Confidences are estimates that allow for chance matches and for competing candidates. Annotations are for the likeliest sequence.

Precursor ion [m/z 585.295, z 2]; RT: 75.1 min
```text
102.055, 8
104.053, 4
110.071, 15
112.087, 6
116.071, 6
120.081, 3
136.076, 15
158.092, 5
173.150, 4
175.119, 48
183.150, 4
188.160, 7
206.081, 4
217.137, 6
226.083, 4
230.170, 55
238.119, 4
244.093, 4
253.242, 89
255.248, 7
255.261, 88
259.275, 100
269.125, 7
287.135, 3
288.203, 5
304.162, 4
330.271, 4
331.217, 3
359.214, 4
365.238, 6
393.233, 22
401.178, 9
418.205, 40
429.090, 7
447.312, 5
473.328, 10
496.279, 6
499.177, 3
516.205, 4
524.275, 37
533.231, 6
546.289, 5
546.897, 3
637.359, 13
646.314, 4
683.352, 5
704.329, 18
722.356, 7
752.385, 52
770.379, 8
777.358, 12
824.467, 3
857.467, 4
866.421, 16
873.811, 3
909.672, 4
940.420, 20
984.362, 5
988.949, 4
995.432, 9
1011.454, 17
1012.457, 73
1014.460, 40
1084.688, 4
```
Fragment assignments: 175.119: y1 | 304.162: y2 | 418.205: y3 | 533.231: y4 | 646.314: y5 | 777.358: y6 | 393.233: b1 | 524.275: b2 | 637.359: b3 | 752.385: b4 | 866.421: b5 | 158.092: y1-NH3 | 287.135: y2-NH3 | 401.178: y3-NH3 | 516.205: y4-NH3 | 365.238: a1 | 496.279: a2 | 102.055: Imm-E | 104.053: Imm-M | 112.087: Imm-R-NH3 | 136.076: Imm-Y | 230.170: intact tag
Possible sequences:
* (tmt)-YMIDNER [99%]
Calculated mass: 1168.5749 Da
Share of listed intensity explained: 38%
Protein's organism: Mytilus galloprovincialis
Order taken from the database: none

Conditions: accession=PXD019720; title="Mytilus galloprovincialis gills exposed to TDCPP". Biological source: Mytilus galloprovincialis. Recorded for this sample: run type: fraction series; material: gills; mixed conditions: control, solvent control (acetone) and TDCPP 10 µg/L at 7 and 28 days; extract: high pH reversed-phase peptide fraction; fraction: fraction 2. Digestion was done with trypsin. The instrument used was LTQ Orbitrap Elite.